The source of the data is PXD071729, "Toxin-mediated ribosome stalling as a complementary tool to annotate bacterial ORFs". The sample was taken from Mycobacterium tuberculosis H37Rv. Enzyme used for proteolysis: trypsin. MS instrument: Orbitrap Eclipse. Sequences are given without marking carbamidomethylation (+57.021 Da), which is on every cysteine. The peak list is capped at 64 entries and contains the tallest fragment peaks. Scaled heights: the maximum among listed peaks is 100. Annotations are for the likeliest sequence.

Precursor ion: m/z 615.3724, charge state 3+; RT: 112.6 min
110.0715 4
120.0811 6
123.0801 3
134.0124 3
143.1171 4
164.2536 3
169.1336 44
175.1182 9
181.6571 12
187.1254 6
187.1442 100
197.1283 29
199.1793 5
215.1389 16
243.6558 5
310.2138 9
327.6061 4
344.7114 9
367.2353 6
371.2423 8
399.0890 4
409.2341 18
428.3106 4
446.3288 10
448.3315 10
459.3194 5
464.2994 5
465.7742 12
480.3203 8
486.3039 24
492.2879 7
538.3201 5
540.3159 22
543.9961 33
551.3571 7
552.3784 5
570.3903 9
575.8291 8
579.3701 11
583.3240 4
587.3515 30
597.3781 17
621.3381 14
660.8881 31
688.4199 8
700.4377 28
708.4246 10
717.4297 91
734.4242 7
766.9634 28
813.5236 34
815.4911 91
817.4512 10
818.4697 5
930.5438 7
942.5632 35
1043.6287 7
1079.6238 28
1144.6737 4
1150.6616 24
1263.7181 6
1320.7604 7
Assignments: immonium H 110.07; y1 175.12; a2 187.14; b2-H2O 197.13; b2 215.14; y4^2+ 243.66; internal LPV 310.21; internal PVLG 367.24; y3-H2O 371.24; internal PVLGL 480.32; y4 486.30; y9^2+ 540.32; y15^3+ 544.00; internal PVLGLA 551.36; y10^2+ 575.83; y5 587.35; y12^2+ 660.89; y6 700.44; y13-H2O^2+ 708.42; y13^2+ 717.43; y14^2+ 766.96; y7 813.52; y15^2+ 815.49; y8 942.56; y9 1079.62; b11 1144.67; y10 1150.66; y12 1320.76
Interpretation: TLPVLGLAHELITPTLR [0.99]
Chemical formula: C85H146N22O23; Monoisotopic mass: 1843.0931 Da; Explained intensity: 72%; Backbone bonds with an ion: 12 of 16; Source protein: (2E,6E)-farnesyl diphosphate synthase (Rv3398c, P9WKH1); Position in protein: 23-39; Measured neutral mass: 1843.095 Da; Stretches of unproven order: T1-L2, G6-L7, P14-L16